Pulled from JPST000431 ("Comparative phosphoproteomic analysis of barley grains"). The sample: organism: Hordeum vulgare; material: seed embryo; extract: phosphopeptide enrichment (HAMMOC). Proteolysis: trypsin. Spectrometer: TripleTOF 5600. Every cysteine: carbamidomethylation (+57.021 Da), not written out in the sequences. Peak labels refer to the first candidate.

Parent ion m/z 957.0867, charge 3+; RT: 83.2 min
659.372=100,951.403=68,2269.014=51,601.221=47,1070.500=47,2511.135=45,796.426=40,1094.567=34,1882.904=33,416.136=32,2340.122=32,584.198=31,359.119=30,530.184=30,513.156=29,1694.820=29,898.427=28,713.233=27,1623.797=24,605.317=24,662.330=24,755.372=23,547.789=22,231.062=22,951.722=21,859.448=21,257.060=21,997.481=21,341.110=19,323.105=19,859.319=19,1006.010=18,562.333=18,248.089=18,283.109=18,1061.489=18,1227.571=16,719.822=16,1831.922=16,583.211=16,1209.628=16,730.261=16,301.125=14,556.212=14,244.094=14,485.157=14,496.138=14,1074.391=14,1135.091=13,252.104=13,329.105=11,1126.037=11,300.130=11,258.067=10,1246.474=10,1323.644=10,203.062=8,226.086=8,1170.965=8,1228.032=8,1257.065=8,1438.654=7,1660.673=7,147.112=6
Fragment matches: 147.112 y1 +K; 659.372 y7; 796.426 y8 +H; 1209.628 y12; 605.317 y12 2+; 1323.644 y13 +N; 662.330 y13 2+; 755.372 y15 2+ +AD; 1623.797 y16 +N; 1694.820 y17 +A; 898.427 y18 2+ +T; 1882.904 y19 +S; 1070.500 y21 2+ +EQ; 2269.014 y22 +E; 1227.571 y24 2+ +NA; 2511.135 y25 +G; 231.062 b2 +DD; 359.119 b3 +Q; 416.136 b4 +G; 530.184 b5 +N; 601.221 b6 +A; 730.261 b7 +E; 859.319 b8 +E; 1074.391 b10 +QS; 1246.474 b12 +TA; 997.481 y20-NH3 2+; 1061.489 y21-H2O 2+; 1126.037 y22-H2O 2+; 341.110 b3-H2O; 513.156 b5-NH3; 583.211 b6-H2O; 584.198 b6-NH3; 713.233 b7-NH3; 203.062 a2; 951.403 p-NH3 3+; 244.094 int(DQ); 300.130 int(QGN)
Leading candidate: DDQGNAEEQSTANADNN(deam)GQIHPGASTVK
Confidence: very likely
Not ruled out: DDQGNAEEQSTANADNNGQ(deam)IHPGASTVK (long shot)
Chemical formula: C113H177N37O51
Matched intensity: 70%
Bonds covered: 17 of 27
Order not shown by the fragments: A14-D15, N17-I20, P22-V27